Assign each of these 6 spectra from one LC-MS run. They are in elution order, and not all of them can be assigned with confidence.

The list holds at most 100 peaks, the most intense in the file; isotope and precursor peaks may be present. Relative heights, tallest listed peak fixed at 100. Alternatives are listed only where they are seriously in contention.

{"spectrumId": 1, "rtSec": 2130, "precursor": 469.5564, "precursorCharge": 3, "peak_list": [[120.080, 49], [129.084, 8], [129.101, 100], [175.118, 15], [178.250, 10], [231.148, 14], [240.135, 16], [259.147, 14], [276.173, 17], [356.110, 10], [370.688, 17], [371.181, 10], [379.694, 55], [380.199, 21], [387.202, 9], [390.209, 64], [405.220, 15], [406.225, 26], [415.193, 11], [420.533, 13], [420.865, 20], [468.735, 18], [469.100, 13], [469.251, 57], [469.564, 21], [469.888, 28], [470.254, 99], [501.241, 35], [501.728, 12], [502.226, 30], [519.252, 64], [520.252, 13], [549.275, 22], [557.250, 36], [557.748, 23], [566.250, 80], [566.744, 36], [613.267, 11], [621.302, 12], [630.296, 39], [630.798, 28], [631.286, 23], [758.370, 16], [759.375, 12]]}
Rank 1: FKEEDE[-18.0106]KESQR
Reliability: moderate, 70%
Lower-ranked matches: FKEE[-18.0106]DEKESQR [very weak, 10%]; FKEED[-18.0106]EKESQR [very weak, 5%]
Observed mass: 1405.647 Da
Peak assignments under the best match:
120.080	imm. F
175.118	y1+
240.135	internal E[-18.0106]K
259.147	b2-NH3+
276.173	b2+
356.110	internal EDE[-18.0106]
370.688	y6-H2O++
371.181	y6-NH3++
379.694	y6++
380.199	y6++ iso1
387.202	b3-H2O+
390.209	y3+
420.533	y10+++
420.865	y10+++ iso1
501.241	y4-H2O+
501.728	y8++
502.226	y4-NH3+
519.252	y4+
520.252	y4+ iso1
557.250	y9-H2O++
557.748	y9-H2O++ iso1
566.250	y9++
630.296	y10++
630.798	y10++ iso1
758.370	y6+
759.375	y6+ iso1

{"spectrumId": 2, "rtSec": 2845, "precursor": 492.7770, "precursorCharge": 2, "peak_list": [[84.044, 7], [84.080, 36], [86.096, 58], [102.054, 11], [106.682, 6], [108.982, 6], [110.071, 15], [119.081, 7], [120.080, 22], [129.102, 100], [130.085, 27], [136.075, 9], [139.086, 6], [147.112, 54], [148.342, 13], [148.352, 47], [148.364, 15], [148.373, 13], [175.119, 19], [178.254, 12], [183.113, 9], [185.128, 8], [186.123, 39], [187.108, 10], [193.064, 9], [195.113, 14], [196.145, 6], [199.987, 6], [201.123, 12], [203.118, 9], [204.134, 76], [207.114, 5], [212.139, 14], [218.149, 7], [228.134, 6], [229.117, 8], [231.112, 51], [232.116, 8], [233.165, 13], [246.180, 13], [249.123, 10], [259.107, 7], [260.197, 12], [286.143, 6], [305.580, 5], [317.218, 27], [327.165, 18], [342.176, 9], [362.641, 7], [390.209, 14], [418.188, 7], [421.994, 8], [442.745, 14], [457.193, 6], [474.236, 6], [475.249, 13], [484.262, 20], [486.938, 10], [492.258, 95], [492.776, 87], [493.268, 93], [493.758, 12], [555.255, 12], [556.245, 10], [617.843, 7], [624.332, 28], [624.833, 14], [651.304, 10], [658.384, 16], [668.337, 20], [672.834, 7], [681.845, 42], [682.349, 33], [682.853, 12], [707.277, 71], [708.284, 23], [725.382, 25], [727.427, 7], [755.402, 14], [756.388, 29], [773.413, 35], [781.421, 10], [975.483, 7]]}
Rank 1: T[-18.0106]KDNNLLGK
Reliability: strong, 90%
Lower-ranked matches: none in contention
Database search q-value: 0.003 | Observed mass: 983.539 Da
Peak assignments:
84.080	imm. K-NH3
86.096	imm. L/I
129.102	y1-H2O+
130.085	y1-NH3+
147.112	y1+
186.123	y2-H2O+
187.108	y2-NH3+
195.113	b2-NH3+
204.134	y2+
212.139	b2+
317.218	y3+
327.165	b3+
342.176	internal NNL
442.745	y8-NH3++
484.262	precursor-NH3++
492.776	precursor++
555.255	b5+
651.304	b6-NH3+
658.384	y6+
668.337	b6+
755.402	y7-H2O+
756.388	y7-NH3+
773.413	y7+
781.421	b7+

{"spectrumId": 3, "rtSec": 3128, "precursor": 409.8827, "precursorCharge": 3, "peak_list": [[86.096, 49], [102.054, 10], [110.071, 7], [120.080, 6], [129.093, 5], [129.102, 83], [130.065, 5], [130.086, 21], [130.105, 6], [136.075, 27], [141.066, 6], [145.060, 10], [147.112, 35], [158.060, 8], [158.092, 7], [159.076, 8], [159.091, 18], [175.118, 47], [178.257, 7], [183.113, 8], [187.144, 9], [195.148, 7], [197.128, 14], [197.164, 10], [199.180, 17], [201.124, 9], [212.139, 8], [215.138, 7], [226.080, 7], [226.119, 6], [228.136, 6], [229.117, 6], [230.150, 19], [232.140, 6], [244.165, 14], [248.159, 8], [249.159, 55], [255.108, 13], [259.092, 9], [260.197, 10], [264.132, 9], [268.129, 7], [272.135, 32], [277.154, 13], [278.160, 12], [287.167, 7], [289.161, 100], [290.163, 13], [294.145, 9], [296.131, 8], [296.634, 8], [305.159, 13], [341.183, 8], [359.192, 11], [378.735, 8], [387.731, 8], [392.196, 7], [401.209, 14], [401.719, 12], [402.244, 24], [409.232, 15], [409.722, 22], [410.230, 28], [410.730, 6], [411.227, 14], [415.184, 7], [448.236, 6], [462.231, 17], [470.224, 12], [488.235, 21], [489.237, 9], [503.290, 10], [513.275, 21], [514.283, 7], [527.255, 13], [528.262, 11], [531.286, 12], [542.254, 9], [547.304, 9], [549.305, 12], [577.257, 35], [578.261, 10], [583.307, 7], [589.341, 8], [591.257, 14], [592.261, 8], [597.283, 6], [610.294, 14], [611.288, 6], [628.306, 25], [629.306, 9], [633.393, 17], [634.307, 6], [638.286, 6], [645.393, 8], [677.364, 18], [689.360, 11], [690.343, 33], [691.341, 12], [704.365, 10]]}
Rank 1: TKEEINE[-18.0106]LNR
Reliability: moderate, 70%
Lower-ranked matches: TKEE[-18.0106]INELNR [very weak, 10%]
Observed mass: 1226.626 Da
Peak assignments under the best match:
86.096	imm. L/I
102.054	imm. E
158.092	y1-NH3+
175.118	y1+
212.139	b2-H2O+
230.150	b2+
272.135	y2-NH3+
289.161	y2+
290.163	y2+ iso1
305.159	y5-H2O++
341.183	b3-H2O+
359.192	b3+
402.244	y3+
470.224	b4-H2O+
488.235	b4+
489.237	b4+ iso1
513.275	y4+
514.283	y4+ iso1
527.255	b9++
583.307	b5-H2O+
610.294	y5-NH3+

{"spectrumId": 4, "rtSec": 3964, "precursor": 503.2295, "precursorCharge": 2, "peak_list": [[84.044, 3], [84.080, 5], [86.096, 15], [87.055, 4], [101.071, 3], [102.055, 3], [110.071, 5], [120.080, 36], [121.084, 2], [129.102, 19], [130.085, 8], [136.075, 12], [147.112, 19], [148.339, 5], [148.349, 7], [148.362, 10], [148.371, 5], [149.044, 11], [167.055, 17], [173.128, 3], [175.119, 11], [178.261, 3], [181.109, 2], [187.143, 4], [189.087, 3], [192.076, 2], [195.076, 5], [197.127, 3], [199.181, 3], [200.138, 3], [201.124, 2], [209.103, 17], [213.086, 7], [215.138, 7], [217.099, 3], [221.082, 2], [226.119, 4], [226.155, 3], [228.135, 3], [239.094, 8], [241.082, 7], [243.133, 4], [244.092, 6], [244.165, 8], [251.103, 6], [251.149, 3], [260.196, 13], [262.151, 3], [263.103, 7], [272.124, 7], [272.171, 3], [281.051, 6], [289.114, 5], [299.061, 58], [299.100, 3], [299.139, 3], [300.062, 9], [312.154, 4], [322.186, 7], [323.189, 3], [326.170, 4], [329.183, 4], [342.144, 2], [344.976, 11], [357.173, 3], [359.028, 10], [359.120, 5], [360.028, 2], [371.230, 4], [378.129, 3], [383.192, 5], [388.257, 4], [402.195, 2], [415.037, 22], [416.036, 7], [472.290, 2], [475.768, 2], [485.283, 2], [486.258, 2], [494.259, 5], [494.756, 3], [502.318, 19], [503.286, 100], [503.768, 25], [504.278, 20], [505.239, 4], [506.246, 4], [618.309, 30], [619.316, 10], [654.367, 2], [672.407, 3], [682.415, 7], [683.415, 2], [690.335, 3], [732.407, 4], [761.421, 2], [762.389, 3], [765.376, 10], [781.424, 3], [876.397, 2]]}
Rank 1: EE[-18.0106]FDDQLK
Reliability: weak, 45%
Lower-ranked matches: E[-18.0106]EFDDQLK [weak, 40%]
Observed mass: 1004.444 Da
Peak assignments under the best match:
84.044	imm. E-H2O
84.080	imm. K-NH3
86.096	imm. L/I
101.071	imm. Q
102.055	a1+
120.080	imm. F
121.084	imm. F iso1
129.102	y1-H2O+
130.085	y1-NH3+
147.112	y1+
213.086	a2+
241.082	b2+
260.196	y2+
359.120	internal DDQ
371.230	y3-NH3+
378.129	internal FDD
383.192	y6++
388.257	y3+
486.258	y4-NH3+
618.309	y5+
619.316	y5+ iso1
765.376	y6+

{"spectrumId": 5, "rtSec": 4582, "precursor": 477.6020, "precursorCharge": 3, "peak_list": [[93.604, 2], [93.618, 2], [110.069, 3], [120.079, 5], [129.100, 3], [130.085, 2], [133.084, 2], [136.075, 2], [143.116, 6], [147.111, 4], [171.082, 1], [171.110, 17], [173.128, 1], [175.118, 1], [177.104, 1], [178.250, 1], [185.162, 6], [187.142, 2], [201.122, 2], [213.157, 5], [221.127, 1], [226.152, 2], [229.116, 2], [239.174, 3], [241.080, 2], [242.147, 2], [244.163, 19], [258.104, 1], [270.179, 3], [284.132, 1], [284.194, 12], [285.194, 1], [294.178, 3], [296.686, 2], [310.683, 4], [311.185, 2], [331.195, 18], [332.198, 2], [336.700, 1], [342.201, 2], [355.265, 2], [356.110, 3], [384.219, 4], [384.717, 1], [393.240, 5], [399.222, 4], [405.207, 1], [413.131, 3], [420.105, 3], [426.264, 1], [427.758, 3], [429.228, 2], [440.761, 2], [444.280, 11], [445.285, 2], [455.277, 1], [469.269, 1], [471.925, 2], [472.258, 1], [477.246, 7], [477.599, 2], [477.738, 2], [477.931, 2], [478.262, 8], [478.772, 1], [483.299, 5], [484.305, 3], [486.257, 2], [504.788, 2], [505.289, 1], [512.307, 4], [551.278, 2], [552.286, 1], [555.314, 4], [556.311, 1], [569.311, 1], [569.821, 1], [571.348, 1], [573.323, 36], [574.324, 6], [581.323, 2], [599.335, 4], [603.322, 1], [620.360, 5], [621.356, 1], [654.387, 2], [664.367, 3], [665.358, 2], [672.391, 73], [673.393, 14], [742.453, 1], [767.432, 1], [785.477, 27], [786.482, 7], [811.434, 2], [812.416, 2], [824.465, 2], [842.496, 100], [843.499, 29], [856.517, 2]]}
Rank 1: RLVNHFIQEFK
Reliability: moderate, 75%
Lower-ranked matches: none in contention
Observed mass: 1429.784 Da
Peak assignments:
110.069	imm. H
120.079	imm. F
129.100	y1-H2O+
130.085	y1-NH3+
147.111	y1+
294.178	y2+
310.683	b5++
311.185	b5++ iso1
384.219	b6++
384.717	b6++ iso1
405.207	y3-H2O+
440.761	b7++
471.925	precursor-NH3+++
472.258	precursor-NH3+++ iso1
477.599	precursor+++
477.931	precursor+++ iso1
483.299	b4+
484.305	b4+ iso1
504.788	b8++
505.289	b8++ iso1
551.278	y4+
569.311	b9++
603.322	b5-NH3+
620.360	b5+
664.367	y5+
767.432	b6+
811.434	y6+

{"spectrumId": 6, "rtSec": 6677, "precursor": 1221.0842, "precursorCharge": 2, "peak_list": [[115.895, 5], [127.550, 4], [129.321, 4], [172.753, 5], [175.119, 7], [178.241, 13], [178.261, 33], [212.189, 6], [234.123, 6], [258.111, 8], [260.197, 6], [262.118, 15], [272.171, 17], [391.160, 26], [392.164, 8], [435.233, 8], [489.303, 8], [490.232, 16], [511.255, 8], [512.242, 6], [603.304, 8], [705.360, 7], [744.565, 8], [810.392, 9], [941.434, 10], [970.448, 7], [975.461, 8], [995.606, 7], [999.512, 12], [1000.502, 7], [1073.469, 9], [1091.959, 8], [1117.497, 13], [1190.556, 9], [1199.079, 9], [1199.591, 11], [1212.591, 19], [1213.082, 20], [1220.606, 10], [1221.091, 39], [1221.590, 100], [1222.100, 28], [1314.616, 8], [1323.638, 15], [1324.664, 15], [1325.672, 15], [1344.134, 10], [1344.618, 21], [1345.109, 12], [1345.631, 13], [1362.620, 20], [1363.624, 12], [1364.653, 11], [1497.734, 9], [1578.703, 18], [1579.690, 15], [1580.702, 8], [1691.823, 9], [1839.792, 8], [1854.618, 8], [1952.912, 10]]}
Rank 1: NFEVLFLTDPIDEYAFTQLK + a potassium ion in place of a proton (+37.956 Da) (site open)
Reliability: strong, 90%
Lower-ranked matches: none in contention
Observed mass: 2440.154 Da
Peak assignments:
234.123	a2+
260.197	y2+
262.118	b2+
391.160	b3+
392.164	b3+ iso1
489.303	y4+
490.232	b4+
603.304	b5+
999.512	y8+
1117.497	b9+
1212.591	precursor-NH3++
1221.091	precursor++
1221.590	precursor++ iso1
1222.100	precursor++ iso2
1324.664	y11+
1325.672	y11+ iso1
1578.703	y13+

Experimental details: Sample conditions: organism: Saccharomyces cerevisiae. Protease used: trypsin. Fragmentation by HCD.